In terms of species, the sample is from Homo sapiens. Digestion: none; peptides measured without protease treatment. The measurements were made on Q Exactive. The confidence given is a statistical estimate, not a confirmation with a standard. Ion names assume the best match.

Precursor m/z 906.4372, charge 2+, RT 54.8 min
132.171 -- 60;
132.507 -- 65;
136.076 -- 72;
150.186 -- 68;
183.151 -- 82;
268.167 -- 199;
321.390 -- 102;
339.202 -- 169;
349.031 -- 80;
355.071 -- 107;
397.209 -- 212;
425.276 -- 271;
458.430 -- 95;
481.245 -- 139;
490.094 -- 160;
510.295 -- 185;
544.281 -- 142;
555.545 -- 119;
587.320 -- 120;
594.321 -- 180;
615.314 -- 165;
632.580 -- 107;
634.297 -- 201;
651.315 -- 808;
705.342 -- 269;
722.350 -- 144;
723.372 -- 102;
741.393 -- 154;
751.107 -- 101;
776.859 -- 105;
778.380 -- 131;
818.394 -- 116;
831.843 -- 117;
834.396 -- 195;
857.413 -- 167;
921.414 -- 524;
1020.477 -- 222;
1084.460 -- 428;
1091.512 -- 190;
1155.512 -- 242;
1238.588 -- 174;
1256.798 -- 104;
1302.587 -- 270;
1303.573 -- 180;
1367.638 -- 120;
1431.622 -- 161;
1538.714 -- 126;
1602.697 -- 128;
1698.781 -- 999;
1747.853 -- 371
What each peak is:
mz,ion
634.297,y5
705.342,y6 +A
921.414,y8 +SE
1084.460,y9 +Y
1155.512,y10 +A
1302.587,y11 +F
1431.622,y12 +E
1698.781,y15 +PGL
268.167,b3 +IPG
510.295,b5 +LE
857.413,y8-CH4SO
1020.477,y9-CH4SO
1091.512,y10-CH4SO
1238.588,y11-CH4SO
183.151,a2
397.209,int. PGLE
544.281,int. PGLEF
615.314,int. PGLEFA
136.076,imm(Y)
Plausible peptides:
1. IPGLEFAYSEAPRSM[Oxidation]Q, high
Modified residues: oxidation on M15
Chemical formula: C80H122N20O26S
Calculated mass: 1810.8560 Da
Explained intensity: 50%
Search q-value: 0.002
Protein match: Solute carrier family 15 member 3 (SLC15A3, Q8IY34)
Residues: 477-492
Neutral mass: 1810.860 Da